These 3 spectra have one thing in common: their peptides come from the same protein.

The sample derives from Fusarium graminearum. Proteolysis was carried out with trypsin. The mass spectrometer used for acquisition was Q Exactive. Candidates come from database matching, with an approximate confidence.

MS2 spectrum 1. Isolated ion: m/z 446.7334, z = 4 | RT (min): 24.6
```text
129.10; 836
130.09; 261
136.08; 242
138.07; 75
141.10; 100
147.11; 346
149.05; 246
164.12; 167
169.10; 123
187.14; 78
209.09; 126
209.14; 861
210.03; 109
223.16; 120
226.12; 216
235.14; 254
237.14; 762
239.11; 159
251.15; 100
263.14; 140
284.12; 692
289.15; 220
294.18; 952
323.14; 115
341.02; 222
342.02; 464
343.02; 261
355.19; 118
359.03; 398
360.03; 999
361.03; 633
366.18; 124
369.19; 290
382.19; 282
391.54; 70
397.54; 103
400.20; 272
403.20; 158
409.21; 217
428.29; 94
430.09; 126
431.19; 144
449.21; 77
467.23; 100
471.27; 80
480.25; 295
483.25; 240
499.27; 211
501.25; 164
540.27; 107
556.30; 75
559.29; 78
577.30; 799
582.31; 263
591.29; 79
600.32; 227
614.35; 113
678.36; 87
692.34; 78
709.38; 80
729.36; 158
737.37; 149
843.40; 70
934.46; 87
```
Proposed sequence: HVYVTHIDNKPADFK
Assignment confidence: 99%
Ion assignments: 294.18 = y2, 209.14 = a2, 129.10 = y1-H2O, 577.30 = y5, 237.14 = b2, 284.12 = internal PAD, 147.11 = y1, 480.25 = y4, 369.19 = b6^2, 382.19 = b3-H2O, 400.20 = b3, 582.31 = b5-H2O, 130.09 = y1-NH3, 235.14 = internal VY-CO, 136.08 = Y immonium, 483.25 = b8^2, 600.32 = b5, 289.15 = y5^2, 409.21 = y3, 499.27 = b4, 501.25 = internal YVTH, 239.11 = internal TH, 737.37 = b6, 431.19 = internal PADF, 263.14 = internal VY, 366.18 = internal HID, 169.10 = internal PA, 223.16 = internal HI-CO, 540.27 = b9^2, 141.10 = internal PA-CO, 251.15 = internal HI, 467.23 = internal THID, 934.46 = y8, 471.27 = a4, 709.38 = a6, 559.29 = y5-H2O

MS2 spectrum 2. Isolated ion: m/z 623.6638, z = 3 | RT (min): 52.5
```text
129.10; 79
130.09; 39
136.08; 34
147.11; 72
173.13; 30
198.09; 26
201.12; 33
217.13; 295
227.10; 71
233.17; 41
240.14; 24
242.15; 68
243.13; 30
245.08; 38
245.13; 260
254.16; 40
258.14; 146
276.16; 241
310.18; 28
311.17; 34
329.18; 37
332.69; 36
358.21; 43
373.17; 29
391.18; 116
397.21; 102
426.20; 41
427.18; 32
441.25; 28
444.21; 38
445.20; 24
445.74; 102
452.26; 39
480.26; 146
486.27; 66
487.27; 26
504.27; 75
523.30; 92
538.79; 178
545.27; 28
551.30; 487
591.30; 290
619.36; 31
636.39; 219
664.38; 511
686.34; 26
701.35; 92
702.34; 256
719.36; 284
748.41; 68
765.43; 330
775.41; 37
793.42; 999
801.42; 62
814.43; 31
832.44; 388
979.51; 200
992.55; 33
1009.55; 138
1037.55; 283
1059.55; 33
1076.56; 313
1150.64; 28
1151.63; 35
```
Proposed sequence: RPPEALEPFIQSLDEK
Assignment confidence: 99%
Ion assignments: 793.42 = b7, 664.38 = b6, 551.30 = b5, 832.44 = y7, 765.43 = a7, 1076.56 = y9, 217.13 = internal PF-CO, 591.30 = y5, 719.36 = y6, 1037.55 = b9, 245.13 = internal PF, 702.34 = y6-NH3, 276.16 = y2, 636.39 = a6, 979.51 = y8, 538.79 = y9^2, 258.14 = y2-H2O, 480.26 = b4, 1009.55 = a9, 391.18 = y3, 445.74 = b8^2, 397.21 = b7^2, 523.30 = a5, 701.35 = y6-H2O, 129.10 = y1-H2O, 504.27 = y4, 147.11 = y1, 227.10 = internal PE, 242.15 = internal IQ, 486.27 = internal PFIQ, 358.21 = internal PFI, 254.16 = b2, 130.09 = y1-NH3, 452.26 = a4, 245.08 = internal DE, 444.21 = internal QSLD, 775.41 = b7-H2O, 329.18 = internal IQS, 332.69 = b6^2, 311.17 = internal IQS-H2O, 201.12 = internal SL, 814.43 = y7-H2O, 243.13 = internal LE, 173.13 = internal SL-CO, 373.17 = y3-H2O, 1150.64 = b10

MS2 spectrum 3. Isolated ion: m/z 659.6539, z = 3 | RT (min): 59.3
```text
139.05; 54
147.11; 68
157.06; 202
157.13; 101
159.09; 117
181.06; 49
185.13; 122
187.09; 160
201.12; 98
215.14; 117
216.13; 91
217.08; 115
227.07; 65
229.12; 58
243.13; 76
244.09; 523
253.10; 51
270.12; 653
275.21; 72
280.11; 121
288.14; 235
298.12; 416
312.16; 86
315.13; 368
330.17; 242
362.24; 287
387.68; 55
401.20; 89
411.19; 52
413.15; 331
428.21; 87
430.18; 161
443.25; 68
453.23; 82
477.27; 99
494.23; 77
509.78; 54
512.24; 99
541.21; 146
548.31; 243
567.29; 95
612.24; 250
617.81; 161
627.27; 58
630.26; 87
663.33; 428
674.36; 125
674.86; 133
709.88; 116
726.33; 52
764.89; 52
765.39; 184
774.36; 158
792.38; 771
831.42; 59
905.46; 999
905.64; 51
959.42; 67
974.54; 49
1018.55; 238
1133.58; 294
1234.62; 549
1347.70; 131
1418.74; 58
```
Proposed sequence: EWDQALTDILEDADSKK
Assignment confidence: 99%
Ion assignments: 905.46 = y8, 792.38 = y7, 1234.62 = y11, 244.09 = internal DQ, 663.33 = y6, 298.12 = b2-H2O, 315.13 = internal DQA, 413.15 = b3-H2O, 1133.58 = y10, 362.24 = y3, 612.24 = b5-H2O, 548.31 = y5, 330.17 = internal LTD, 1018.55 = y9, 288.14 = a2, 765.39 = y14-NH3^2, 430.18 = internal WDQ, 617.81 = y11^2, 774.36 = y7-H2O, 541.21 = b4-H2O, 674.86 = y12^2 M+1, 1347.70 = y12, 674.36 = y12^2, 185.13 = internal AL, 215.14 = internal LT, 159.09 = W immonium, 709.88 = y13^2, 217.08 = internal TD, 157.13 = internal AL-CO, 477.27 = y4, 201.12 = internal DI-CO, 567.29 = y10^2, 216.13 = internal SK, 401.20 = internal ALTD, 630.26 = b5, 428.21 = internal DQAL, 312.16 = internal LTD-H2O, 453.23 = y8^2, 243.13 = internal LE, 275.21 = y2, 147.11 = y1, 443.25 = internal LTDI, 959.42 = b8, 831.42 = y15^2, 1418.74 = y13, 229.12 = internal DI, 387.68 = y7-H2O^2, 509.78 = y9^2, 764.89 = y14-H2O^2

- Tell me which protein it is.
  Uncharacterized protein (FUG_LOCUS356340, A0A2H3FGB4, Gibberella zeae).

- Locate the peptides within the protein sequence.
  RPPEALEPFIQSLDEK (29-44), HVYVTHIDNKPADFK (45-59), EWDQALTDILEDADSKK (172-188).

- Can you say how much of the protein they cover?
  The peptides include 48 of the 342 residues of the protein (14%).